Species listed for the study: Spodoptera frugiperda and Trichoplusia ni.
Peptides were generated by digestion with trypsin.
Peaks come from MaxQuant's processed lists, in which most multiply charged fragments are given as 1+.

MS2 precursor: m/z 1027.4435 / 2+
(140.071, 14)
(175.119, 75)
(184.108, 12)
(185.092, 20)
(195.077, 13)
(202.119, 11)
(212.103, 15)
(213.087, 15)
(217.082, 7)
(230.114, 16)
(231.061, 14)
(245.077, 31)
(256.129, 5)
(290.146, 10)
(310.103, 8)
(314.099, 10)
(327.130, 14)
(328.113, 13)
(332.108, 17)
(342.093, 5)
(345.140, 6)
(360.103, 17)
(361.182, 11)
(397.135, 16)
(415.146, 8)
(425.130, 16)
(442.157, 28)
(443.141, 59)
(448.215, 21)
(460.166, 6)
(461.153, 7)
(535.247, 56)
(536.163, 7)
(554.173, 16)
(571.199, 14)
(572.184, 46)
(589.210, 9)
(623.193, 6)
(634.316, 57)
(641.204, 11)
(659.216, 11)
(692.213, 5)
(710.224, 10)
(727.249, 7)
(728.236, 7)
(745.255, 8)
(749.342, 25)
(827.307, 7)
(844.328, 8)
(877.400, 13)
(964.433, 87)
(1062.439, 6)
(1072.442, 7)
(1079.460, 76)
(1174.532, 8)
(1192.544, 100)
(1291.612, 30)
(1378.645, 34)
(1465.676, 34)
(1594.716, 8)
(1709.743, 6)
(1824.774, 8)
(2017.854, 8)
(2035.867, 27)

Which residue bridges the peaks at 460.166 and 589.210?
The step is 129.044; glutamate (E) has residue mass 129.043 and matches it.

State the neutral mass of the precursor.
The m/z less the proton mass (1.00728), all multiplied by 2, is 2052.872 Da.

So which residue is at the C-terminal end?
Arginine, R.

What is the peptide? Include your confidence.
QTDDESSVLDSQDVSSADR 99%

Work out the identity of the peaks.
175.119 y1 | 202.119 a2 | 212.103 b2-H2O | 213.087 b2-NH3 | 217.082 int(TD) | 230.114 b2 | 231.061 int(DD) | 245.077 int(DE) | 290.146 y2 | 314.099 int(TDD-H2O) | 327.130 b3-H2O | 328.113 b3-NH3 | 332.108 int(TDD) | 342.093 int(DDE-H2O) | 345.140 b3 | 360.103 int(DDE) | 361.182 y3 | 442.157 b4-H2O | 443.141 b4-NH3 | 448.215 y4 | 460.166 b4 | 461.153 int(TDDE) | 535.247 y5 | 571.199 b5-H2O | 572.184 b5-NH3 | 589.210 b5 | 634.316 y6 | 659.216 b6-NH3 | 749.342 y7 | 844.328 b8-H2O | 877.400 y8 | 964.433 y9 | 1062.439 y10-NH3 | 1072.442 b10-H2O | 1079.460 y10 | 1174.532 y11-H2O | 1192.544 y11 | 1291.612 y12 | 1378.645 y13 | 1465.676 y14 | 1594.716 y15 | 1709.743 y16 | 1824.774 y17